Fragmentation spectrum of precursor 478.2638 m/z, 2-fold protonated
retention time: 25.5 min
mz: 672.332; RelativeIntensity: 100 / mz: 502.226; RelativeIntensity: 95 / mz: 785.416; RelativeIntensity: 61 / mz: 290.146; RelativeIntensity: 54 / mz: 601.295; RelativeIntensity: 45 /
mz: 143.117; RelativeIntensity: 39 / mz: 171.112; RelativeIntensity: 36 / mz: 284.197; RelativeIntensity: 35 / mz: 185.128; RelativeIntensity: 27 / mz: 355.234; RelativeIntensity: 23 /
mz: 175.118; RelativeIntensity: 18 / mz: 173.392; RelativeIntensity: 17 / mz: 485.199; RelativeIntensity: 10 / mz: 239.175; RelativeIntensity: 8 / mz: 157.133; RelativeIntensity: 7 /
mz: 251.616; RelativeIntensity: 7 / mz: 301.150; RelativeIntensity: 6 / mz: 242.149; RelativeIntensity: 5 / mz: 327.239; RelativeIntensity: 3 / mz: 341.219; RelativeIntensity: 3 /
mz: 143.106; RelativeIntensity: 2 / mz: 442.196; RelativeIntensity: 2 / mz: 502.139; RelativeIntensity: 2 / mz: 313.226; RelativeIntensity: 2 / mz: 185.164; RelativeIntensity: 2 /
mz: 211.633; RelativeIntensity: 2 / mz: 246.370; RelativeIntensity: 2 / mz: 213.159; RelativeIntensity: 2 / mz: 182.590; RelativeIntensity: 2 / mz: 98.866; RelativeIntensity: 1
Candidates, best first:
1) AVIAVPDDR, secure, 99%
Molecular formula: C41H70N12O14
Explained intensity: 93%
Backbone bonds with an ion: 6 of 8
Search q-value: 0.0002
Protein: Long-chain-fatty-acid--CoA ligase (FEAC_23600, A0A0D8FRX7)
Position in protein: 470-478
Species: Ferrimicrobium acidiphilum
Observed mass: 954.513 Da
Stretches of unproven order: A1-V2, P6-D7
Identified fragments:
mz: 672.332; RelativeIntensity: 100; id: y6 / mz: 502.226; RelativeIntensity: 95; id: y4 / mz: 785.416; RelativeIntensity: 61; id: y7 / mz: 290.146; RelativeIntensity: 54; id: y2 / mz: 601.295; RelativeIntensity: 45; id: y5 /
mz: 143.117; RelativeIntensity: 39; id: a2 / mz: 171.112; RelativeIntensity: 36; id: b2 / mz: 284.197; RelativeIntensity: 35; id: b3 / mz: 185.128; RelativeIntensity: 27; id: internal IA / mz: 355.234; RelativeIntensity: 23; id: b4 /
mz: 175.118; RelativeIntensity: 18; id: y1 / mz: 173.392; RelativeIntensity: 17; id: ? / mz: 485.199; RelativeIntensity: 10; id: y4-NH3 / mz: 239.175; RelativeIntensity: 8; id: ? / mz: 157.133; RelativeIntensity: 7; id: internal IA-CO /
mz: 251.616; RelativeIntensity: 7; id: y4++ / mz: 301.150; RelativeIntensity: 6; id: y5++ / mz: 242.149; RelativeIntensity: 5; id: ? / mz: 327.239; RelativeIntensity: 3; id: a4 / mz: 341.219; RelativeIntensity: 3; id: ? /
mz: 143.106; RelativeIntensity: 2; id: ? / mz: 442.196; RelativeIntensity: 2; id: ? / mz: 502.139; RelativeIntensity: 2; id: ? / mz: 313.226; RelativeIntensity: 2; id: ? / mz: 185.164; RelativeIntensity: 2; id: internal VI-CO /
mz: 211.633; RelativeIntensity: 2; id: ? / mz: 246.370; RelativeIntensity: 2; id: ? / mz: 213.159; RelativeIntensity: 2; id: internal VI / mz: 182.590; RelativeIntensity: 2; id: ? / mz: 98.866; RelativeIntensity: 1; id: ?

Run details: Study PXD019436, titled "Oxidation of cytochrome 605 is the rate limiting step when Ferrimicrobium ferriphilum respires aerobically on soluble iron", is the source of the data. Taxon: Ferrimicrobium acidiphilum DSM 19497. Sample conditions: run type: fraction series; strain: DSM 19497; material: cells; fraction: basic reverse phase fraction 04. Protease used: trypsin. Precursors were fragmented using HCD; instrument: Orbitrap Fusion.